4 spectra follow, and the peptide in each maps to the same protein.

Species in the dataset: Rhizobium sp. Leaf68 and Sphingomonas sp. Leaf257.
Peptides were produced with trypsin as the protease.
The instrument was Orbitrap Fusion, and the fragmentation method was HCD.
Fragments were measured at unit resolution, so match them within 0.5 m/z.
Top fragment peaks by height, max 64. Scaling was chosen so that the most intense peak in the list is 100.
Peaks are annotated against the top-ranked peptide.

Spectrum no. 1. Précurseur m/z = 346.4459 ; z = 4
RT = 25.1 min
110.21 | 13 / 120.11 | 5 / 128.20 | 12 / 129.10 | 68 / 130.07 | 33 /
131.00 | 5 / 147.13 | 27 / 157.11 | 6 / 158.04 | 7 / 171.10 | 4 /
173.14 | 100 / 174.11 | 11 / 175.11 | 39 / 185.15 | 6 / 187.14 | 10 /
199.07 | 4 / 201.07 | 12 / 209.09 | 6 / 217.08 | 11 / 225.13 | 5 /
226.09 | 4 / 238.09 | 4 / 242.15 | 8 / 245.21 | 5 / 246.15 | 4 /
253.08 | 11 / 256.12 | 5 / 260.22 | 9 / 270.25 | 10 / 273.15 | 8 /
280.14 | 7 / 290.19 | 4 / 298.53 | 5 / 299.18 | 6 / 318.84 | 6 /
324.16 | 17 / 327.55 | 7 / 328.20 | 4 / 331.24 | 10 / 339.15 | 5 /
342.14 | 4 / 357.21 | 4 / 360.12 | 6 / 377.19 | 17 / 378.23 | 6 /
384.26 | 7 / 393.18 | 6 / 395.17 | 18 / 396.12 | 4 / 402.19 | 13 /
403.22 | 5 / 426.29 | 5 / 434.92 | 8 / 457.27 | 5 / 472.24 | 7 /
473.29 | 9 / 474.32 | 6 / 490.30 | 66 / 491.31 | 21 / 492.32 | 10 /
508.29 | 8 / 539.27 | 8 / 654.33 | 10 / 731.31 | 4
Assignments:
y1+ 147.13
y2+ 260.22
y3+ 331.24
y4+ 402.19
y5+ 539.27
y5++ 270.25
y6+ 654.33
y8++ 434.92
b2+ 242.15
y1-H2O+ 129.10
b2-NH3+ 225.13
Likeliest peptide: LKTDGTIDHAALK [almost certain, 99%]

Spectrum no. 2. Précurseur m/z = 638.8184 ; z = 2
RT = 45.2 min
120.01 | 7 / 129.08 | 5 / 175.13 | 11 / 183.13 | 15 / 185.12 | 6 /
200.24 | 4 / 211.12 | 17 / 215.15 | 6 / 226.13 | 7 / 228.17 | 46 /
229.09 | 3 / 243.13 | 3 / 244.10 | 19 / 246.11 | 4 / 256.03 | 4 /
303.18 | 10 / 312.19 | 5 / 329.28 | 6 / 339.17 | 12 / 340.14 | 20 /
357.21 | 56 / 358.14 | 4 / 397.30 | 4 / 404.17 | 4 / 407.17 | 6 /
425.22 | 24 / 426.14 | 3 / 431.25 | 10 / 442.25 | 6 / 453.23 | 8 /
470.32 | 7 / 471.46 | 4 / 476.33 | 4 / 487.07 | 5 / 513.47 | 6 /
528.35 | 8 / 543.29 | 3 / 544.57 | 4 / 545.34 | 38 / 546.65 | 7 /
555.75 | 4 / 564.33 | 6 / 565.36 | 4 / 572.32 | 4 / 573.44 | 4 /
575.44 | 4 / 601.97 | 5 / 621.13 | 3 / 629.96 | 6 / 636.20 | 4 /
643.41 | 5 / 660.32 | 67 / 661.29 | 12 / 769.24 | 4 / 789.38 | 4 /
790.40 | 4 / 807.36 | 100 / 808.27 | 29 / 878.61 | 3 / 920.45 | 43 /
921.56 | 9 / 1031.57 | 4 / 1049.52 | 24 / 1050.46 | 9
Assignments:
y1+ 175.13
y2+ 246.11
y3+ 303.18
y4+ 431.25
y5+ 545.34
y6+ 660.32
y7+ 807.36
y7++ 404.17
y8+ 920.45
y9+ 1049.52
b2+ 228.17
b3+ 357.21
b4+ 470.32
y5-NH3+ 528.35
y7-H2O+ 789.38
y7-NH3+ 790.40
b2-NH3+ 211.12
b3-H2O+ 339.17
b3-NH3+ 340.14
b4-NH3+ 453.23
a2+ 200.24
a3+ 329.28
a4+ 442.25
precursor-H2O++ 629.96
Imm-F 120.01
b3+ M+1 358.14
y6+ M+1 661.29
y7+ M+1 808.27
y8+ M+1 921.56
y9+ M+1 1050.46
Likeliest peptide: LNELFDNQGAR [almost certain, 99%]

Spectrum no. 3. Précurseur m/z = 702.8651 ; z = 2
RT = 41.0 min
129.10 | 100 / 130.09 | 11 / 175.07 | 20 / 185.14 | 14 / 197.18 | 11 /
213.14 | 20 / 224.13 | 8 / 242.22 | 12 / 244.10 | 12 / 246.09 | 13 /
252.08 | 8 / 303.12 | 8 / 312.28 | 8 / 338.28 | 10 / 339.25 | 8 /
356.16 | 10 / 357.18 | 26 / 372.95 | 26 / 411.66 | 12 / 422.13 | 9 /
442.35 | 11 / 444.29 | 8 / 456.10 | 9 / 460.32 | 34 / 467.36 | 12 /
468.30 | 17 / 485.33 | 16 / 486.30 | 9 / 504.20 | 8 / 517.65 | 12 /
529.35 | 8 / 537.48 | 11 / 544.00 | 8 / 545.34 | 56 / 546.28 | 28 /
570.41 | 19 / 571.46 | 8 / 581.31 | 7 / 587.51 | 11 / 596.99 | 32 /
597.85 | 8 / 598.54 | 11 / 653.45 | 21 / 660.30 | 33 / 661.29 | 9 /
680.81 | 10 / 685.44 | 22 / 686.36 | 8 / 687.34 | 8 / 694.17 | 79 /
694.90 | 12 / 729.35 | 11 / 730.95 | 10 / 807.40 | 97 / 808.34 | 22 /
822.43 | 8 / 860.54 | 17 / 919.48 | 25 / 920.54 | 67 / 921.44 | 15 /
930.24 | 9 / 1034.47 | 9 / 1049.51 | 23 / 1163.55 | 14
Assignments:
y1+ 175.07
y2+ 246.09
y3+ 303.12
y5+ 545.34
y6+ 660.30
y7+ 807.40
y8+ 920.54
y9+ 1049.51
y10+ 1163.55
b2+ 242.22
b3+ 356.16
b4+ 485.33
b7+ 860.54
b2-H2O+ 224.13
b3-H2O+ 338.28
b4-H2O+ 467.36
b4-NH3+ 468.30
b5-NH3+ 581.31
a5+ 570.41
precursor-H2O++ 694.17
y6+ M+1 661.29
y7+ M+1 808.34
y8+ M+1 921.44
Likeliest peptide: KLNELFDNQGAR [almost certain, 99%]

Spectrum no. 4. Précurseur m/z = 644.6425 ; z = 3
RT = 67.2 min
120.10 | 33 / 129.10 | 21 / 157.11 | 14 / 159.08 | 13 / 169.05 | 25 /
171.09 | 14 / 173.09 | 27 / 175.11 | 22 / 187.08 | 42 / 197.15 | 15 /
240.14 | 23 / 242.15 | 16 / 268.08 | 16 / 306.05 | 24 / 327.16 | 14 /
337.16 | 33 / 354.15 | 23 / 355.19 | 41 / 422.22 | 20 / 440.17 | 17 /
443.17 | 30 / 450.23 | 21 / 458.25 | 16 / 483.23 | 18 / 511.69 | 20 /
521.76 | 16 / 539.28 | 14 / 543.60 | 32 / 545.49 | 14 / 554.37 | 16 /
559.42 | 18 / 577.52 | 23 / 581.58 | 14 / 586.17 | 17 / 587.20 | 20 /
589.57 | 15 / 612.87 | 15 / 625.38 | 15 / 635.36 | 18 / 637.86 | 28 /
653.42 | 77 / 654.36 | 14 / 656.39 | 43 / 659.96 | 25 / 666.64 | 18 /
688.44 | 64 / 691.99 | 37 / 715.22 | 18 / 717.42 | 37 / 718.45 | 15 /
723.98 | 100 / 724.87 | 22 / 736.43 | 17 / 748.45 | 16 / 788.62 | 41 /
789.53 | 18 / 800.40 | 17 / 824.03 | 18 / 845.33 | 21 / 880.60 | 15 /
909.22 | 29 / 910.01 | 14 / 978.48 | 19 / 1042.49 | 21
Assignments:
y1+ 175.11
y2+ 306.05
y3+ 443.17
y5+ 653.42
y5++ 327.16
y6+ 800.40
y9+ 1042.49
y9++ 521.76
y10++ 586.17
y11++ 659.96
y12++ 688.44
y13++ 723.98
y13+++ 483.23
y15++ 824.03
b2+ 187.08
y1-H2O+ 157.11
y5-H2O+ 635.36
b2-H2O+ 169.05
b3-H2O+ 268.08
b4-H2O+ 355.19
b15-H2O++ 736.43
a2+ 159.08
a5+ 458.25
b6-H2O+ or y4-NH3+ 539.28
Imm-F 120.10
y5+ M+1 654.36
Likeliest peptide: EGVSIAGFEGGQM(+15.99)PLHMR [almost certain, 99%]

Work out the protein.
Large ribosomal subunit protein uL15 (rplO, A0A147J9D6, Sphingomonas sanguinis).

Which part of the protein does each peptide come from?
KLNELFDNQGAR (2-13), LNELFDNQGAR (3-13), EGVSIAGFEGGQMPLHMR (42-59), LKTDGTIDHAALK (90-102).

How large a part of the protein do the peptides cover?
Coverage: 43 of 176 residues, 24%.